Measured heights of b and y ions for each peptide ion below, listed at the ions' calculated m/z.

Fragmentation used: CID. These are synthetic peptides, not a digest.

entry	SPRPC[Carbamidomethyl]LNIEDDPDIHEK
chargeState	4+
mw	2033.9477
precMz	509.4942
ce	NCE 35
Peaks
Ion at 147.113, int. 0.02 y1
Ion at 171.100, int. 0.02 b3²⁺
Ion at 185.092, int. 0.05 b2
Ion at 207.111, int. 0.01 y3²⁺
Ion at 214.447, int. 0.01 y5³⁺
Ion at 263.653, int. 0.10 y4²⁺
Ion at 276.155, int. 0.05 y2
Ion at 299.642, int. 0.05 b5²⁺
Ion at 321.166, int. 0.02 y5²⁺
Ion at 323.482, int. 0.04 y8³⁺
Ion at 341.193, int. 0.08 b3
Ion at 356.184, int. 0.13 b6²⁺
Ion at 366.496, int. 0.03 y9³⁺
Ion at 369.693, int. 1.00 y6²⁺
Ion at 404.191, int. 0.32 y10³⁺
Ion at 413.205, int. 0.46 b7²⁺
Ion at 413.214, int. 0.46 y3
Ion at 427.206, int. 0.28 y7²⁺
Ion at 438.246, int. 0.04 b4
Ion at 442.205, int. 0.13 y11³⁺
Ion at 469.747, int. 0.44 b8²⁺
Ion at 479.900, int. 0.07 y12³⁺
Ion at 484.720, int. 0.44 y8²⁺
Ion at 526.298, int. 0.15 y4
Ion at 533.244, int. 0.02 y13³⁺
Ion at 534.269, int. 0.12 b9²⁺
Ion at 549.241, int. 0.74 y9²⁺
Ion at 565.595, int. 0.13 y14³⁺
Ion at 587.274, int. 0.10 b15³⁺
Ion at 591.782, int. 0.11 b10²⁺
Ion at 598.277, int. 0.23 b5
Ion at 605.783, int. 0.78 y10²⁺
Ion at 617.628, int. 0.17 y15³⁺
Ion at 630.288, int. 0.05 b16³⁺
Ion at 641.325, int. 0.39 y5
Ion at 649.296, int. 0.83 b11²⁺
Ion at 662.804, int. 0.49 y11²⁺
Ion at 711.361, int. 0.64 b6
Ion at 719.346, int. 0.05 y12²⁺
Ion at 738.378, int. 0.18 y6
Ion at 755.336, int. 0.08 b13²⁺
Ion at 799.362, int. 0.01 y13²⁺
Ion at 811.878, int. 0.02 b14²⁺
Ion at 825.404, int. 0.23 b7
Ion at 847.888, int. 0.01 y14²⁺
Ion at 853.405, int. 0.03 y7
Ion at 880.407, int. 0.01 b15²⁺
Ion at 938.488, int. 0.04 b8
Ion at 968.432, int. 0.04 y8
Ion at 1067.530, int. 0.01 b9
Ion at 1097.475, int. 0.02 y9
Ion at 1182.557, int. 0.01 b10
Ion at 1210.559, int. 0.01 y10
//

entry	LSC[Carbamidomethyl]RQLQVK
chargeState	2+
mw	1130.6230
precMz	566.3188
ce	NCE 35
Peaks
Ion at 201.123, int. 0.06 b2
Ion at 244.166, int. 0.01 y4²⁺
Ion at 246.181, int. 0.24 y2
Ion at 308.195, int. 0.01 y5²⁺
Ion at 323.160, int. 0.03 b5²⁺
Ion at 361.154, int. 0.01 b3
Ion at 374.240, int. 0.08 y3
Ion at 379.703, int. 0.05 b6²⁺
Ion at 443.732, int. 0.27 b7²⁺
Ion at 466.261, int. 0.30 y7²⁺
Ion at 487.324, int. 0.09 y4
Ion at 493.266, int. 0.11 b8²⁺
Ion at 509.777, int. 0.36 y8²⁺
Ion at 517.255, int. 0.11 b4
Ion at 615.382, int. 0.06 y5
Ion at 645.314, int. 0.13 b5
Ion at 758.398, int. 0.38 b6
Ion at 771.484, int. 0.04 y6
Ion at 886.456, int. 1.00 b7
Ion at 931.514, int. 0.29 y7
Ion at 985.525, int. 0.89 b8
Ion at 1018.546, int. 0.06 y8
//

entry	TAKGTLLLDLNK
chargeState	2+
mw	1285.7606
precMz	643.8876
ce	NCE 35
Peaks
Ion at 261.156, int. 0.07 y2
Ion at 301.187, int. 0.05 b3
Ion at 343.216, int. 0.45 b7²⁺
Ion at 358.208, int. 0.42 b4
Ion at 358.221, int. 0.42 y6²⁺
Ion at 374.240, int. 0.24 y3
Ion at 457.271, int. 0.04 b9²⁺
Ion at 459.256, int. 0.09 b5
Ion at 465.287, int. 0.02 y8²⁺
Ion at 489.267, int. 1.00 y4
Ion at 557.845, int. 0.81 y10²⁺
Ion at 572.340, int. 0.13 b6
Ion at 593.364, int. 0.05 y11²⁺
Ion at 602.351, int. 0.21 y5
Ion at 685.424, int. 0.11 b7
Ion at 715.435, int. 0.20 y6
Ion at 798.508, int. 0.13 b8
Ion at 828.519, int. 0.17 y7
Ion at 913.535, int. 0.31 b9
Ion at 929.567, int. 0.15 y8
Ion at 986.588, int. 0.58 y9
Ion at 1026.619, int. 0.11 b10
Ion at 1114.683, int. 0.08 y10
Ion at 1140.662, int. 0.07 b11
//

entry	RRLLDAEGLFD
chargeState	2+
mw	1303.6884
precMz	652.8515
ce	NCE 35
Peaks
Ion at 281.113, int. 0.13 y2
Ion at 313.210, int. 0.03 b2
Ion at 327.706, int. 0.47 b5²⁺
Ion at 363.224, int. 0.08 b6²⁺
Ion at 394.197, int. 0.01 y3
Ion at 426.294, int. 0.03 b3
Ion at 427.746, int. 0.59 b7²⁺
Ion at 451.219, int. 0.03 y4
Ion at 456.257, int. 0.21 b8²⁺
Ion at 512.799, int. 0.55 b9²⁺
Ion at 539.378, int. 0.12 b4
Ion at 574.801, int. 0.02 y10²⁺
Ion at 580.261, int. 0.02 y5
Ion at 586.333, int. 1.00 b10²⁺
Ion at 651.298, int. 0.01 y6
Ion at 654.405, int. 0.01 b5
Ion at 725.442, int. 0.03 b6
Ion at 766.325, int. 0.01 y7
Ion at 854.484, int. 0.02 b7
Ion at 879.409, int. 0.01 y8
Ion at 911.506, int. 0.02 b8
Ion at 992.494, int. 0.01 y9
Ion at 1024.590, int. 0.04 b9
Ion at 1148.595, int. 0.02 y10
Ion at 1171.658, int. 0.01 b10
//

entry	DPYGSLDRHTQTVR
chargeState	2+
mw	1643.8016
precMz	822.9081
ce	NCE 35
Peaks
Ion at 274.187, int. 0.01 y2
Ion at 375.235, int. 0.01 y3
Ion at 376.150, int. 0.01 b3
Ion at 433.172, int. 0.01 b4
Ion at 449.254, int. 0.02 y7²⁺
Ion at 503.294, int. 0.01 y4
Ion at 520.204, int. 0.01 b5
Ion at 521.241, int. 0.01 b9²⁺
Ion at 563.310, int. 0.01 y9²⁺
Ion at 604.341, int. 0.01 y5
Ion at 606.826, int. 0.01 y10²⁺
Ion at 633.288, int. 0.01 b6
Ion at 635.337, int. 0.01 y11²⁺
Ion at 635.794, int. 0.01 b11²⁺
Ion at 686.318, int. 0.01 b12²⁺
Ion at 716.868, int. 0.03 y12²⁺
Ion at 735.852, int. 0.01 b13²⁺
Ion at 741.400, int. 0.01 y6
Ion at 748.315, int. 0.02 b7
Ion at 765.395, int. 1.00 y13²⁺
Ion at 897.501, int. 0.02 y7
Ion at 904.416, int. 0.01 b8
Ion at 1012.528, int. 0.01 y8
Ion at 1041.475, int. 0.01 b9
Ion at 1142.522, int. 0.01 b10
Ion at 1270.581, int. 0.01 b11
Ion at 1432.729, int. 0.01 y12
Ion at 1470.697, int. 0.01 b13
//

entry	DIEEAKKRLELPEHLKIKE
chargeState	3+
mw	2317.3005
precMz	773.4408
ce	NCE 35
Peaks
Ion at 229.118, int. 0.03 b2
Ion at 259.171, int. 0.07 y4²⁺
Ion at 276.155, int. 0.15 y2
Ion at 358.161, int. 0.04 b3
Ion at 384.242, int. 0.04 y6²⁺
Ion at 389.239, int. 0.11 y3
Ion at 448.764, int. 0.01 y7²⁺
Ion at 487.203, int. 0.08 b4
Ion at 497.290, int. 0.16 y8²⁺
Ion at 517.334, int. 0.13 y4
Ion at 542.311, int. 0.06 b9²⁺
Ion at 553.832, int. 0.15 y9²⁺
Ion at 558.241, int. 0.05 b5
Ion at 606.833, int. 0.26 b10²⁺
Ion at 618.353, int. 0.02 y10²⁺
Ion at 630.419, int. 0.10 y5
Ion at 663.375, int. 0.73 b11²⁺
Ion at 674.895, int. 0.02 y11²⁺
Ion at 686.336, int. 0.18 b6
Ion at 711.901, int. 0.04 b12²⁺
Ion at 752.946, int. 0.14 y12²⁺
Ion at 767.477, int. 0.04 y6
Ion at 776.422, int. 0.01 b13²⁺
Ion at 814.430, int. 0.06 b7
Ion at 816.993, int. 0.25 y13²⁺
Ion at 844.952, int. 0.30 b14²⁺
Ion at 881.041, int. 0.19 y14²⁺
Ion at 896.520, int. 0.05 y7
Ion at 901.494, int. 0.77 b15²⁺
Ion at 916.559, int. 0.42 y15²⁺
Ion at 965.541, int. 1.00 b16²⁺
Ion at 970.532, int. 0.02 b8
Ion at 981.081, int. 0.34 y16²⁺
Ion at 993.573, int. 0.36 y8
Ion at 1022.083, int. 1.00 b17²⁺
Ion at 1045.602, int. 0.41 y17²⁺
Ion at 1083.616, int. 0.01 b9
Ion at 1086.131, int. 0.08 b18²⁺
Ion at 1106.657, int. 0.11 y9
Ion at 1212.658, int. 0.14 b10
Ion at 1235.699, int. 0.02 y10
Ion at 1325.742, int. 0.16 b11
Ion at 1348.783, int. 0.02 y11
Ion at 1551.838, int. 0.02 b13
//

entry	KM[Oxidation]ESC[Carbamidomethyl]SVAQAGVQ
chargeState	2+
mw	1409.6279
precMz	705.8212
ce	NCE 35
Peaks
Ion at 246.145, int. 0.07 y2
Ion at 276.138, int. 0.01 b2
Ion at 303.166, int. 0.09 y3
Ion at 370.141, int. 0.01 b6²⁺
Ion at 374.203, int. 0.22 y4
Ion at 405.180, int. 0.04 b3
Ion at 455.194, int. 0.01 b8²⁺
Ion at 492.212, int. 0.04 b4
Ion at 502.262, int. 0.24 y5
Ion at 519.223, int. 0.04 b9²⁺
Ion at 554.742, int. 0.06 b10²⁺
Ion at 573.299, int. 0.50 y6
Ion at 583.252, int. 0.43 b11²⁺
Ion at 632.787, int. 1.00 b12²⁺
Ion at 652.243, int. 0.14 b5
Ion at 672.367, int. 0.07 y7
Ion at 739.275, int. 0.08 b6
Ion at 759.400, int. 0.08 y8
Ion at 838.343, int. 0.81 b7
Ion at 909.380, int. 0.41 b8
Ion at 919.430, int. 0.05 y9
Ion at 1006.462, int. 0.04 y10
Ion at 1037.439, int. 0.55 b9
Ion at 1108.476, int. 0.49 b10
Ion at 1135.505, int. 0.03 y11
Ion at 1165.498, int. 0.20 b11
Ion at 1264.566, int. 0.68 b12
Ion at 1282.540, int. 0.01 y12
//

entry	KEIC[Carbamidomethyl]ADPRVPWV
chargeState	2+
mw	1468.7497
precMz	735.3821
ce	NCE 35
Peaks
Ion at 258.145, int. 0.01 b2
Ion at 304.166, int. 0.01 y2
Ion at 359.165, int. 0.01 b6²⁺
Ion at 371.229, int. 0.02 b3
Ion at 377.224, int. 0.01 y6²⁺
Ion at 401.218, int. 0.03 y3
Ion at 470.256, int. 0.01 y8²⁺
Ion at 500.287, int. 0.01 y4
Ion at 531.260, int. 0.01 b4
Ion at 535.277, int. 0.01 b9²⁺
Ion at 550.271, int. 0.01 y9²⁺
Ion at 583.803, int. 0.01 b10²⁺
Ion at 602.297, int. 0.04 b5
Ion at 606.813, int. 0.01 y10²⁺
Ion at 656.388, int. 0.01 y5
Ion at 671.335, int. 0.03 y11²⁺
Ion at 676.843, int. 0.47 b11²⁺
Ion at 717.324, int. 0.86 b6
Ion at 753.441, int. 1.00 y6
Ion at 814.376, int. 0.01 b7
Ion at 868.468, int. 0.01 y7
Ion at 939.505, int. 0.01 y8
Ion at 970.477, int. 0.01 b8
Ion at 1069.546, int. 0.05 b9
Ion at 1099.535, int. 0.03 y9
Ion at 1166.599, int. 0.01 b10
Ion at 1212.619, int. 0.03 y10
Ion at 1341.662, int. 0.05 y11
Ion at 1352.678, int. 0.01 b11
//

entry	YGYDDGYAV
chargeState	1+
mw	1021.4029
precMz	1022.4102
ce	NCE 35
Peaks
Ion at 352.187, int. 0.01 y3
Ion at 384.155, int. 0.05 b3
Ion at 409.208, int. 0.01 y4
Ion at 499.182, int. 0.43 b4
Ion at 524.235, int. 0.05 y5
Ion at 614.209, int. 0.50 b5
Ion at 639.262, int. 0.05 y6
Ion at 671.231, int. 0.23 b6
Ion at 802.325, int. 0.11 y7
Ion at 834.294, int. 0.96 b7
Ion at 859.347, int. 0.11 y8
Ion at 905.331, int. 1.00 b8
//

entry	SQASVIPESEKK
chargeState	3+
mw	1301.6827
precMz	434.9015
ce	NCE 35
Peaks
Ion at 138.108, int. 0.01 y2²⁺
Ion at 147.113, int. 0.03 y1
Ion at 216.098, int. 1.00 b2
Ion at 246.145, int. 0.03 y4²⁺
Ion at 275.208, int. 0.22 y2
Ion at 287.135, int. 0.20 b3
Ion at 310.666, int. 0.01 y5²⁺
Ion at 359.193, int. 0.94 y6²⁺
Ion at 374.167, int. 0.02 b4
Ion at 404.250, int. 0.03 y3
Ion at 415.735, int. 0.17 y7²⁺
Ion at 465.269, int. 0.15 y8²⁺
Ion at 473.235, int. 0.16 b5
Ion at 491.282, int. 0.07 y4
Ion at 508.785, int. 0.63 y9²⁺
Ion at 586.320, int. 0.14 b6
Ion at 608.333, int. 0.07 y11²⁺
Ion at 620.325, int. 0.05 y5
Ion at 683.372, int. 0.01 b7
Ion at 717.378, int. 0.67 y6
Ion at 812.415, int. 0.01 b8
Ion at 830.462, int. 0.04 y7
Ion at 929.530, int. 0.01 y8
Ion at 1016.562, int. 0.01 y9
Ion at 1028.490, int. 0.01 b10
//

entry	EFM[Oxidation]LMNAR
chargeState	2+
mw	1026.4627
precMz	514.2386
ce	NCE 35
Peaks
Ion at 175.119, int. 0.06 y1
Ion at 246.123, int. 0.20 y4²⁺
Ion at 246.156, int. 0.20 y2
Ion at 277.118, int. 0.03 b2
Ion at 302.665, int. 0.01 y5²⁺
Ion at 360.199, int. 0.98 y3
Ion at 376.183, int. 0.22 y6²⁺
Ion at 424.154, int. 0.05 b3
Ion at 449.717, int. 0.03 y7²⁺
Ion at 491.239, int. 1.00 y4
Ion at 537.238, int. 0.04 b4
Ion at 604.324, int. 0.53 y5
Ion at 668.278, int. 0.05 b5
Ion at 751.359, int. 0.13 y6
Ion at 782.321, int. 0.01 b6
Ion at 853.358, int. 0.01 b7
Ion at 898.427, int. 0.01 y7
//